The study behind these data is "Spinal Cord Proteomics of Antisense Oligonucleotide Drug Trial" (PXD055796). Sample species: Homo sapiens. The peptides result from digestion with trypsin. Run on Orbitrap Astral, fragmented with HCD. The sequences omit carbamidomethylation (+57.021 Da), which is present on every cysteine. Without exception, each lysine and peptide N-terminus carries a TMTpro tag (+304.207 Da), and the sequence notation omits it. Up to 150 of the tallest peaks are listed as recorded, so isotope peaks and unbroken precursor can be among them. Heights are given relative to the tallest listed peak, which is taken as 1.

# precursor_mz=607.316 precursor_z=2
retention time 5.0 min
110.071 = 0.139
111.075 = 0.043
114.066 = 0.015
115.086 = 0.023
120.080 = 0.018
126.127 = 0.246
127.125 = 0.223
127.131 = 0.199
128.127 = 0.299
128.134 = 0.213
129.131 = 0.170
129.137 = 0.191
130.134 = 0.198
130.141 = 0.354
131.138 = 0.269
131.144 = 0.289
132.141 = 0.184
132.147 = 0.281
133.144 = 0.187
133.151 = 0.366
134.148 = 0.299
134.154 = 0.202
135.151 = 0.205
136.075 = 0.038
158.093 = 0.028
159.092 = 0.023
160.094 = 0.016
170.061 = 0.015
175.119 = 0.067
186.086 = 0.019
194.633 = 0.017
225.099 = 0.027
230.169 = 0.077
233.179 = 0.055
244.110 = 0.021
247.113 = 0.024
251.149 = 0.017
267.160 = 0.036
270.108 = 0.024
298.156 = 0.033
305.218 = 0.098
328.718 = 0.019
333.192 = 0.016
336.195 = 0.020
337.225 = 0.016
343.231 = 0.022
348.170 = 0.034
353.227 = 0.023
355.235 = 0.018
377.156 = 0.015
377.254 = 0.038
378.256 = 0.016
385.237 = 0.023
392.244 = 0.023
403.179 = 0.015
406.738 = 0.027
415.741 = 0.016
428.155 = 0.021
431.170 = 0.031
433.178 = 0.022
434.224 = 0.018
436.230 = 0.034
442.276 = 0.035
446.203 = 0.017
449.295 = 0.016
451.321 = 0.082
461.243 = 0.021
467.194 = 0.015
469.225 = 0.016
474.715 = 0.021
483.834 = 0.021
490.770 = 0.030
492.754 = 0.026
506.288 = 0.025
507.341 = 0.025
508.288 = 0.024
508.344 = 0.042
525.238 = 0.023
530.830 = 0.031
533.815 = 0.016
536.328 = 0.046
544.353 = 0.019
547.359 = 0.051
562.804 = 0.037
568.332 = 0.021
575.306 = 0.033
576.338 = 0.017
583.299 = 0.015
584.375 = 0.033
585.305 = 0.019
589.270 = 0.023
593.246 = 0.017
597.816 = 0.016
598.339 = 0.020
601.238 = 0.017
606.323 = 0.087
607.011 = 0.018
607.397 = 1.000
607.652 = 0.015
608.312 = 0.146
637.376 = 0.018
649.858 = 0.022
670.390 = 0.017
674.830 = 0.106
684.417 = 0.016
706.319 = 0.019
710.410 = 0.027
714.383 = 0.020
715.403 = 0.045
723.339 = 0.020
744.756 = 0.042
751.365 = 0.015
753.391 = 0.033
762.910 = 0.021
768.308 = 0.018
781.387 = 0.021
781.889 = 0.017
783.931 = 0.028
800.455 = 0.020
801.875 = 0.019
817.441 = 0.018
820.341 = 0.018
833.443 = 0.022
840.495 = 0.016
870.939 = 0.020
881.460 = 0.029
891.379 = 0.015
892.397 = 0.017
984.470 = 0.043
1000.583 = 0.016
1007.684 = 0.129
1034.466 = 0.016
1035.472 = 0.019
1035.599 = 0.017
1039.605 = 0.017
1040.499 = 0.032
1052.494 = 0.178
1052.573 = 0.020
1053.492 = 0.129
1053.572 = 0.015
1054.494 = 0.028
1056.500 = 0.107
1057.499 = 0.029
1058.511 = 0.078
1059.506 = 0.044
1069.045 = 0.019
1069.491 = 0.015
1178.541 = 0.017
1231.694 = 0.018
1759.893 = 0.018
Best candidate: WDFQTGR
Confidence: fairly confident, 90%
Modified residues: only the fixed ones | Elemental formula: C49[13C]7H81N13[15N]2O15 | Theoretical neutral mass: 1212.6212 Da | Matched intensity: 49% | Neutral mass: 1212.617 Da | Residues whose order the peaks leave open: D2-F3, T5-G6
Ions assigned: 120.080 = F immonium; 126.127 = reporter ion; 127.125 = reporter ion; 127.131 = reporter ion; 128.127 = reporter ion; 128.134 = reporter ion; 129.131 = reporter ion; 129.137 = reporter ion; 130.134 = reporter ion; 130.141 = reporter ion; 131.138 = reporter ion; 131.144 = reporter ion; 132.141 = reporter ion; 132.147 = reporter ion; 133.144 = reporter ion; 133.151 = reporter ion; 134.148 = reporter ion; 134.154 = reporter ion; 135.151 = reporter ion; 158.093 = y1-17; 159.092 = W immonium; 175.119 = y1; 333.192 = y3; 461.243 = y4; 706.319 = y6-17; 723.339 = y6; 753.391 = b3; 881.460 = b4